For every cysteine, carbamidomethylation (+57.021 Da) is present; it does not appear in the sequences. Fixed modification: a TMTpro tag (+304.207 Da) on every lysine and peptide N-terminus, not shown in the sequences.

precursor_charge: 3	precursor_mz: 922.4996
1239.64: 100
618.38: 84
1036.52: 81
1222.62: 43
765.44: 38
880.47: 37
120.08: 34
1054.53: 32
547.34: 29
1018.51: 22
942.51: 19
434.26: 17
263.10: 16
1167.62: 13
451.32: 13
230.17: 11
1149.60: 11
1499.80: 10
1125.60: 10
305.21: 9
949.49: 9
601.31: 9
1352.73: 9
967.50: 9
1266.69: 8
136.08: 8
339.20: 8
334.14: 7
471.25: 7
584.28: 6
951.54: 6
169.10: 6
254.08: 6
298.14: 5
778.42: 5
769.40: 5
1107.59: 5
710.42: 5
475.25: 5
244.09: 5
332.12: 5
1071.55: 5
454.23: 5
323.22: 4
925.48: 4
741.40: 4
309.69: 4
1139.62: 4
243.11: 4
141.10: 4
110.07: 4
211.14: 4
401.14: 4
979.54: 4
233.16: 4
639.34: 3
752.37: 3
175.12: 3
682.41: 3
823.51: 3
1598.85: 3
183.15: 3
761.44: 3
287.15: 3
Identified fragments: 120.08 [Imm-F] | 141.10 [internal PA-28] | 169.10 [internal PA] | 183.15 [internal IP-28] | 211.14 [internal IP] | 243.11 [y2-18] | 244.09 [y2-17] | 263.10 [internal FD] | 298.14 [internal PAE] | 305.21 [intact tag] | 334.14 [internal AFD] | 339.20 [internal PLQ] | 434.26 [b1] | 454.23 [y4-17] | 471.25 [y4] | 547.34 [b2] | 601.31 [internal PAEFR] | 618.38 [b3] | 639.34 [y6] | 741.40 [y13-18^2+] | 765.44 [b4] | 778.42 [y7-17] | 880.47 [b5] | 925.48 [y8-17] | 942.51 [y8] | 949.49 [b6-18] | 967.50 [b6] | 1036.52 [b7-18] | 1054.53 [b7] | 1071.55 [y9] | 1139.62 [a8] | 1149.60 [b8-18] | 1167.62 [b8] | 1222.62 [y11-17] | 1239.64 [y11] | 1266.69 [b9] | 1352.73 [y12] | 1499.80 [y13] | 1598.85 [y14]
Top hit: EIAFDSSLVFIPAEFRPAPLQN
Probability correct: 99%
Monoisotopic mass: 2764.4761 Da
Intensity explained: 82%
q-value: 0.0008
Observed mass: 2764.477 Da
Cleavage: one end was not made by the enzyme
Residues whose order the peaks leave open: P12-A13, F15-R16, P17-A18, P19-N22

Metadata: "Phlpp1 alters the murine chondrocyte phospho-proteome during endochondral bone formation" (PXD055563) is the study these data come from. Derived from Mus musculus. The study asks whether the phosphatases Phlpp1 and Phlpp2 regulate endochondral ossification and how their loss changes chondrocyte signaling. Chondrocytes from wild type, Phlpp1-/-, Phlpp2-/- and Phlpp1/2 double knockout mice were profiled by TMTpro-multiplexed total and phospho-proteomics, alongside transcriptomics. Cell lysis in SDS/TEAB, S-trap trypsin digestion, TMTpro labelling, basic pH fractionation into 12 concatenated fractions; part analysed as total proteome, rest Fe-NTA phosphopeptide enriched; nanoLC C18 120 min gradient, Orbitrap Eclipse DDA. Experimental condition: material: chondrocytes; extract: total protein (unenriched); fraction: 10. Cleaved with trypsin.